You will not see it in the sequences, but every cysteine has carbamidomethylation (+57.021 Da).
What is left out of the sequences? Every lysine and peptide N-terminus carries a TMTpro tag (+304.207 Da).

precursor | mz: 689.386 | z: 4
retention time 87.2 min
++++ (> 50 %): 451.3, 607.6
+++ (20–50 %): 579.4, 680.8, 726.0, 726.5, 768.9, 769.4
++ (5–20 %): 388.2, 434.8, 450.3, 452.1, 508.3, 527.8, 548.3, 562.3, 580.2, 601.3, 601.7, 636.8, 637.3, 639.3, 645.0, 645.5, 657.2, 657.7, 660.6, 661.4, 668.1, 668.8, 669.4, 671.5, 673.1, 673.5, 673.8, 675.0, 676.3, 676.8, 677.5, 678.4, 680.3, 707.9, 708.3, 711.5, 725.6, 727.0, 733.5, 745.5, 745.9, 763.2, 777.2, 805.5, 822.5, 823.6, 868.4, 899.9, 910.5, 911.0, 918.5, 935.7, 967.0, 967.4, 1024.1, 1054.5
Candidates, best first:
  YGPFVADFADKLNEQK, 99%
Calculated monoisotopic mass: 2753.5210 Da; Share of listed intensity explained: 29%; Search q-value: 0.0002; Organism: Homo sapiens; Precursor neutral mass: 2753.515 Da; Order taken from the database: Y1-F4, A6-D7, D10-K11
Annotation: 451.3 y1, 579.4 y2, 708.3 y3, 822.5 y4, 935.7 y5, 769.4 b4, 868.4 b5, 1054.5 b7, 601.3 b8^2, 636.8 b9^2, 910.5 b11^2, 967.4 b12^2, 1024.1 b13^2, 805.5 y4-NH3, 918.5 y5-NH3, 823.6 y4 isotope

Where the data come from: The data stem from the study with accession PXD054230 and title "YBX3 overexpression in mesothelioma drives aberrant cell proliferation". Species of origin: Homo sapiens. Conditions of this sample: material: cultured cells; mixed conditions: mesothelioma patient-derived cell lines 7T, 8T, 13T and healthy primary control cells. The proteins underwent trypsin digestion. Data were collected with CID fragmentation on Orbitrap Fusion Lumos. The fragment scans are low resolution (about ±0.5 m/z).